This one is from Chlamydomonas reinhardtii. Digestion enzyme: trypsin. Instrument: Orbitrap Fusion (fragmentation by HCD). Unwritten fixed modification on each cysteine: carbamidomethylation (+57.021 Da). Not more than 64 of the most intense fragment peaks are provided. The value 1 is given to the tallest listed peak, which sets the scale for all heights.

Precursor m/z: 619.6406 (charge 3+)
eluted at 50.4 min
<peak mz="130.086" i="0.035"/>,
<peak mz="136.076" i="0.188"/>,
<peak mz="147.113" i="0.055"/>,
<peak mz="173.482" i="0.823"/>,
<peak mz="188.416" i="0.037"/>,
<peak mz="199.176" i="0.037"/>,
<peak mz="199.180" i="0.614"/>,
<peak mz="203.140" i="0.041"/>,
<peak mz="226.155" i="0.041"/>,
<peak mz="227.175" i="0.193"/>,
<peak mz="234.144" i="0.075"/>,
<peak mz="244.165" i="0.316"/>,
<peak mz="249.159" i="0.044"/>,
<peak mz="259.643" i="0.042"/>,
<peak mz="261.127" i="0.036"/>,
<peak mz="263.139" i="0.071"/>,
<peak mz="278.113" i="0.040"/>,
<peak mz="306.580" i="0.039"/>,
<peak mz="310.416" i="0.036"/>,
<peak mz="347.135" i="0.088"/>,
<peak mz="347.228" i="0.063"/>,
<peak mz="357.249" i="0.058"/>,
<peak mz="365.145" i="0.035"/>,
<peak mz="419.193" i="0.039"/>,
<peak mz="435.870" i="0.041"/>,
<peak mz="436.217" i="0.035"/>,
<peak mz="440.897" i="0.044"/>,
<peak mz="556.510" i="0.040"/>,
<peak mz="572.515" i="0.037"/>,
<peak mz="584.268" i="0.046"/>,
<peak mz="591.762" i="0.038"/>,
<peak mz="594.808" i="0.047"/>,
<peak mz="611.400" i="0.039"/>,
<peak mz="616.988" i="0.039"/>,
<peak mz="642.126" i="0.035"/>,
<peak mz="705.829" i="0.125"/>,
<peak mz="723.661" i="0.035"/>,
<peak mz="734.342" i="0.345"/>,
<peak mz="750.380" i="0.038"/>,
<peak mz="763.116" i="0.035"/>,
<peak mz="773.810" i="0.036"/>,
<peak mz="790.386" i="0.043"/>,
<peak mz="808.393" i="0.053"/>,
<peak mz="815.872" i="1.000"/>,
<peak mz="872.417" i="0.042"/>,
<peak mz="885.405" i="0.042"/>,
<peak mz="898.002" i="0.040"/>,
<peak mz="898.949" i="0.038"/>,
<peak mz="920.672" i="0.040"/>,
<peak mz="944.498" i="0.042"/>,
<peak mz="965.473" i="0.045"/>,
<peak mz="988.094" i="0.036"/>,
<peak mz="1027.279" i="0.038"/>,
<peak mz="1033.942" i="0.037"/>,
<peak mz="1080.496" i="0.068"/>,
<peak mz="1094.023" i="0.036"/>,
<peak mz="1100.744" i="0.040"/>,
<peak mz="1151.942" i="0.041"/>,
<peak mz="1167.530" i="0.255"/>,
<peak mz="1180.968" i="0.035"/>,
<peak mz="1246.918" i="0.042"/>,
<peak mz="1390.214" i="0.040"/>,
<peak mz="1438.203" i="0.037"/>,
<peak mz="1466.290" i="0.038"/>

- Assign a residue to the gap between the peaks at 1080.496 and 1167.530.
  The spacing comes out at 87.034. That corresponds to serine (S), residue mass 87.032.

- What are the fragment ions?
  y15(2+) at 815.872 | a2 at 199.180 | y14(2+) at 734.342 | y10 at 1167.530 | b2 at 227.175 | Y immonium at 136.076 | y13(2+) at 705.829 | y2 at 234.144 | y9 at 1080.496 | y3 at 347.228 | y1 at 147.113 | y10(2+) at 584.268 | y8 at 965.473 | y16(2+) at 872.417 | int YGG at 278.113 | y6 at 750.380 | int YGGS at 365.145 | y1-NH3 at 130.086

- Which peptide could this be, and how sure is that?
  IIYGGSVSDTNCKDLSK
Confidence: near certain, 99%

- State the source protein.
  Chloroplast triosephosphate isomerase (TIM, Q5S7Y5), residues 234 to 250.

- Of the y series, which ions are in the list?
  y1, y2, y3, y6, y8, y9, y10, y13, y14, y15 and y16.